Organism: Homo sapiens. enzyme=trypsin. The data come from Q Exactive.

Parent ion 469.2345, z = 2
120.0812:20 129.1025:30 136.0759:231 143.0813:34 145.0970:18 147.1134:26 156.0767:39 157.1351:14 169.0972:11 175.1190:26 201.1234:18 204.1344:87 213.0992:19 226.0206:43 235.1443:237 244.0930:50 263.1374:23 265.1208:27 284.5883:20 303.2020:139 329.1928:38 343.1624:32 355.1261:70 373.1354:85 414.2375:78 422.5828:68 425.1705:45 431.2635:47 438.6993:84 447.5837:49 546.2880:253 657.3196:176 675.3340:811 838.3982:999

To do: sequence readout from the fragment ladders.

The precursor at m/z 469.2345, charge 2+, has a neutral mass of 936.454 Da.

Series: y; read from: C-terminus; start: water plus a proton (19.018):
y1 147.1134: +128.0956 = K
y2 204.1344: +57.0210 = G
y3 303.2020: +99.0676 = V
y4 431.2635: +128.0615 = Q
y5 546.2880: +115.0245 = D
y6 675.3340: +129.0460 = E
y7 838.3982: +163.0642 = Y
From the last y ion to the intact peptide (MH+): 99.06 = V

For the matched peptide, VYEDQVGK, the calculated mass is 936.455 Da.

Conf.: near certain
Assigned peaks:
ion	m/z
y1-H2O	129.1025
imm Y	136.0759
y1	147.1134
y2	204.1344
a2	235.1443
int(DQ)	244.0930
b2	263.1374
y3	303.2020
int(DQV)	343.1624
int(EDQ-H2O)	355.1261
int(EDQ)	373.1354
y4-NH3	414.2375
y4	431.2635
y5	546.2880
y6-H2O	657.3196
y6	675.3340
y7	838.3982